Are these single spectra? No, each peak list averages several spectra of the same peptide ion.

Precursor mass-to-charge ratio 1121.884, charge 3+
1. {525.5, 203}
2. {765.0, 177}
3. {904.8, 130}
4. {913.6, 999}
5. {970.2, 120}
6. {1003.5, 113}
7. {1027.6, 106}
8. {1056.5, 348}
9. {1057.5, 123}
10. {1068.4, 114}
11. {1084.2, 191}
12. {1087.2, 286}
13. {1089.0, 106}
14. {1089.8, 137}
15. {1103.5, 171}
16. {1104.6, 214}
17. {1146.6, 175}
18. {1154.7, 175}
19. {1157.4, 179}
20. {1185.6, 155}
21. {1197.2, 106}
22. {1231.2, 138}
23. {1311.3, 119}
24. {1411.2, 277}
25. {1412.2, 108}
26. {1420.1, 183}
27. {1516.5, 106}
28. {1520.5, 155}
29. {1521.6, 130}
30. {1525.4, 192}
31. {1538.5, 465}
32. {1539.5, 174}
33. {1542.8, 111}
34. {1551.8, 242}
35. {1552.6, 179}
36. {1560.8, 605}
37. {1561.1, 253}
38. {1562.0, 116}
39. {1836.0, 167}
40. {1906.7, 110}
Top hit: GATSIDDNEFFNNLPSIAGSQEPSFSLPLAPK
Confidence: 90%
Modified residues: none
Matched intensity: 68%
Bond coverage: 12 of 31
Species: Schizosaccharomyces pombe
Residues the ladder does not order: G1-E9, P15-I17, G19-Q21, P23-L27, P28-L29, P31-K32
Assigned peaks: 765.0 is y15++ | 913.6 is y18++ | 970.2 is y19++ | 1056.5 is y10 | 1057.5 is y10 M+1 | 1084.2 is y21++ | 1089.8 is b21++ | 1154.7 is b22++ | 1157.4 is y22++ | 1185.6 is y11 | 1231.2 is y23++ | 1311.3 is b25-H2O++ or b12 | 1411.2 is b27-H2O++ | 1420.1 is b27++ | 1520.5 is b14-H2O | 1521.6 is b14-H2O M+1 | 1525.4 is b29++ | 1538.5 is b14 | 1539.5 is b14 M+1 | 1551.8 is b30-H2O++ | 1560.8 is b30++ | 1836.0 is b17 | 1906.7 is b18

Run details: The sample under study is from Schizosaccharomyces pombe. Peptide fragmentation: CID. The fragment scans are low resolution (about ±0.5 m/z).